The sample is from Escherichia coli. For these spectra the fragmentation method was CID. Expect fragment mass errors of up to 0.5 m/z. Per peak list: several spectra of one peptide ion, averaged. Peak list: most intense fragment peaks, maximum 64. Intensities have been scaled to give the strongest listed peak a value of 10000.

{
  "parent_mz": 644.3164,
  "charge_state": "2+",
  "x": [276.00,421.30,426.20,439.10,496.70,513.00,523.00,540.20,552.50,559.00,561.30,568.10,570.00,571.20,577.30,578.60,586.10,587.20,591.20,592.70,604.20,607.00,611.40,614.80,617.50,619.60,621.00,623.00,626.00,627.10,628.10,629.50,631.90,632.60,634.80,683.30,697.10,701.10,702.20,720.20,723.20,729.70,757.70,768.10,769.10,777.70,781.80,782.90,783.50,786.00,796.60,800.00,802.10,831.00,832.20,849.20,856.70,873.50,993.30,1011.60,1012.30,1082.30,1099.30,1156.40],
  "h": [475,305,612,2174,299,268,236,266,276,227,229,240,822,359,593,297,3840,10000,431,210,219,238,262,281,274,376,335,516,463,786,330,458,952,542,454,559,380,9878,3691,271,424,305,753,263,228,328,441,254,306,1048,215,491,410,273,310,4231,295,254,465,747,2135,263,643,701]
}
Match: LYPNVDFYSGI 0.99
PTMs: none
Calculated monoisotopic mass: 1286.6183 Da
Source protein: Citrate synthase (gltA, P0ABH7)
Position in protein: 358-368
Taxon: Escherichia coli
Assigned peaks: [(276.00, "y(3)"), (439.10, "y(4)"), (568.10, "y(5)-18"), (570.00, "b(5)-17"), (586.10, "y(5)"), (587.20, "b(5)"), (701.10, "y(6)"), (832.20, "b(7)-17"), (849.20, "b(7)"), (993.30, "y(9)-18"), (1012.30, "b(8)"), (1082.30, "b(9)-17"), (1099.30, "b(9)")]